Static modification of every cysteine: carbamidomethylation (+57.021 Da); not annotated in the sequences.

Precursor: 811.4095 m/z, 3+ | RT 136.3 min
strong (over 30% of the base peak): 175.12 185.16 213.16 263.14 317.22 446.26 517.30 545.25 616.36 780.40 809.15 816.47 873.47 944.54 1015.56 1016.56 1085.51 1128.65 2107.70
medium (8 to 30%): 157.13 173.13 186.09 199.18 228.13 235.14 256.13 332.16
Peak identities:
y3 +GLK 317.22
y4 +E 446.26
y5 +A 517.30
y6 +V 616.36
y8 +SI 816.47
y9 +Q 944.54
y10 +A 1015.56
y11 +L 1128.65
b2 +AN 186.09
VL-CO internal 185.16
VL internal 213.16
y10+i 1016.56
Best candidate: ANDEAGDGTTTATVLAQSIVAEGLK (90%)
Modifications: none; Elemental formula: C101H170N28O41; Bonds covered: 9 of 24

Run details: Cleavage enzyme: trypsin. Instrument | Q Exactive.